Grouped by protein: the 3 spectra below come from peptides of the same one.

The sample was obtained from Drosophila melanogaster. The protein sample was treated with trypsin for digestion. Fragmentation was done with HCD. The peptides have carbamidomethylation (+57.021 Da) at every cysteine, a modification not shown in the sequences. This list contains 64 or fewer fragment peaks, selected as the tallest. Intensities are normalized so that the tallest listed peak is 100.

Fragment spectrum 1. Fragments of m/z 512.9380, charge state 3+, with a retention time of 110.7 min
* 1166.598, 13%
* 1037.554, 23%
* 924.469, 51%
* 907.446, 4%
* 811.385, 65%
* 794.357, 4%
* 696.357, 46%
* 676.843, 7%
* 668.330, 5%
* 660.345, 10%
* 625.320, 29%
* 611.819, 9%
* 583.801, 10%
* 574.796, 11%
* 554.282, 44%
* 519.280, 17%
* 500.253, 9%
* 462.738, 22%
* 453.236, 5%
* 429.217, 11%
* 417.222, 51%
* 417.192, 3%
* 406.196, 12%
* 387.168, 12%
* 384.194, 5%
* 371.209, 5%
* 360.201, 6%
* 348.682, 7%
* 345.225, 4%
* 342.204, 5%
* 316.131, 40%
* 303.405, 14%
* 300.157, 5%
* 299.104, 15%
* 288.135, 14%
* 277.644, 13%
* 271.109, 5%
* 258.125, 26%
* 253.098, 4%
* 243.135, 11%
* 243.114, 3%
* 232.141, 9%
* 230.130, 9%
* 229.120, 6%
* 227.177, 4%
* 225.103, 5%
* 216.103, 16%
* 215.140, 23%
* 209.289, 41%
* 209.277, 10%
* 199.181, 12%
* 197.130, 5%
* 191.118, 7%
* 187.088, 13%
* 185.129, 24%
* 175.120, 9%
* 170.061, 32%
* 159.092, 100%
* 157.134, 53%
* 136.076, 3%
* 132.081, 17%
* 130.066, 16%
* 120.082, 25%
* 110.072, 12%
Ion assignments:
175.12  y1
232.14  y2
360.20  y3
417.22  y4
554.28  y5
277.64  y5 2+
625.32  y6
696.36  y7
348.68  y7 2+
811.39  y8
406.20  y8 2+
924.47  y9
462.74  y9 2+
1037.55  y10
519.28  y10 2+
1166.60  y11
583.80  y11 2+
676.84  y12 2+
185.13  b2
371.21  b3
500.25  b4
794.36  y8-NH3
907.45  y9-NH3
574.80  y11-H2O 2+
668.33  y12-NH3 2+
157.13  a2
199.18  IL-CO internal
215.14  EI-CO internal
227.18  IL internal
229.12  LD internal
230.13  AW-CO internal
243.14  EI internal
258.13  AW internal
288.14  WE-CO internal
300.16  LDA internal
316.13  WE internal
342.20  ILD internal
387.17  AWE internal
429.22  WEI internal
110.07  immonium H
159.09  immonium W
Peptide candidates:
1. LAWEILDAAHGQGR (confidence 99%)

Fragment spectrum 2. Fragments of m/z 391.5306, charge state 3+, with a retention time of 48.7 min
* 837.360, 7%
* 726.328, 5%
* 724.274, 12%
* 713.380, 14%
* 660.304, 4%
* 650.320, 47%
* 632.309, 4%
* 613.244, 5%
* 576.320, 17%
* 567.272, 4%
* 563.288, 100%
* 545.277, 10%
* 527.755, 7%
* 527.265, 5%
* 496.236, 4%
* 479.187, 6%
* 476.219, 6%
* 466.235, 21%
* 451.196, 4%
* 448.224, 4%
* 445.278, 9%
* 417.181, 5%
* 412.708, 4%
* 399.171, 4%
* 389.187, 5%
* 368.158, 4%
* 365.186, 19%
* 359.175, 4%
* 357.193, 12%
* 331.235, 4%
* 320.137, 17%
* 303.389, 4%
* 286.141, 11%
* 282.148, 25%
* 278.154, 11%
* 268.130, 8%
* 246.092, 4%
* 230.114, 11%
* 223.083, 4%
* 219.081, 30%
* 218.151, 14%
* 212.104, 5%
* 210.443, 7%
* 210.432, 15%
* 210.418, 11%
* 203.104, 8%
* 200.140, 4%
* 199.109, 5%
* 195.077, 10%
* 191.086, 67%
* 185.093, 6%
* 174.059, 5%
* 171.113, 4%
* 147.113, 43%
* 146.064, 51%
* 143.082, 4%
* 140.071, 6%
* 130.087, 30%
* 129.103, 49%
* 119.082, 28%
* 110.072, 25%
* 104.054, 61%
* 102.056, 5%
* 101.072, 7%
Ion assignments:
147.11  y1
218.15  y2
331.24  y3
445.28  y4
576.32  y5
713.38  y6
357.19  y6 2+
230.11  b2
129.10  y1-H2O
130.09  y1-NH3
200.14  y2-H2O
412.71  y7-H2O 2+
527.27  y9-H2O 2+
527.76  y9-NH3 2+
212.10  b2-H2O
359.18  MNL internal
368.16  TEH internal
496.24  HMNL internal
101.07  immonium Q
102.06  immonium E
104.05  immonium M
110.07  immonium H
Peptide candidates:
1. TQTEHMNLAK (confidence 99%)

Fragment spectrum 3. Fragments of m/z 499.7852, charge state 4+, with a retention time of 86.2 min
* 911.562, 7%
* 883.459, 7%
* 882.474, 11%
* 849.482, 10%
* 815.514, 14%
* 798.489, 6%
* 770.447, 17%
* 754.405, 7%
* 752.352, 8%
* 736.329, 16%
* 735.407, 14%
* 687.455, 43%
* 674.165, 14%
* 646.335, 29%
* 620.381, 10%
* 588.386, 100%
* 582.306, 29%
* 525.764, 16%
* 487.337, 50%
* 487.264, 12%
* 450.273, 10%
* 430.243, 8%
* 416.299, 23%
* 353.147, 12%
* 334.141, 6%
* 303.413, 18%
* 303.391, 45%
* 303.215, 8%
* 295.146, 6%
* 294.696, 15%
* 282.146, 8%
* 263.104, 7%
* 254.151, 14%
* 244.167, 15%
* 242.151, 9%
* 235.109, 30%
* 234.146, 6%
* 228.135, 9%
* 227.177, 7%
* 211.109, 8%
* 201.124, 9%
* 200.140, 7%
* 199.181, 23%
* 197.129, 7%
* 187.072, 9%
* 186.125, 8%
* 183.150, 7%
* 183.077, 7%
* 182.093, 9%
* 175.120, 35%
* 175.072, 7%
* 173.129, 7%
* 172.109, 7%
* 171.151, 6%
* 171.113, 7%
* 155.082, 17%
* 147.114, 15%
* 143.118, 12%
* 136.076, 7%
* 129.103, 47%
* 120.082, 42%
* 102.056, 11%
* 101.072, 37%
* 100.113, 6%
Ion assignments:
175.12  y1
303.22  y2
416.30  y3
487.34  y4
588.39  y5
294.70  y5 2+
687.46  y6
815.51  y7
849.48  y14 2+
200.14  y3-NH3 2+
798.49  y7-NH3
182.09  b2-H2O
183.08  b2-NH3
282.15  b3-NH3
525.76  b9-H2O 2+
582.31  b10-H2O 2+
646.34  b11-H2O 2+
101.07  a1
172.11  a2
143.12  AV-CO internal
171.11  AV internal
173.13  VT-CO internal
199.18  LL-CO internal
201.12  VT internal
227.18  LL internal
228.14  QV internal
242.15  LQ internal
102.06  immonium E
Peptide candidates:
1. QAVENCRPLLQVTAIKR (confidence 99%)

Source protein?
Small ribosomal subunit protein uS7m (mRpS7, Q9VKX4).

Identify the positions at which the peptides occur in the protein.
TQTEHMNLAK (99-108), QAVENCRPLLQVTAIKR (124-140), LAWEILDAAHGQGR (181-194).

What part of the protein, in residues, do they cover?
Residues covered: 41; residues in the protein: 218; coverage: 19%.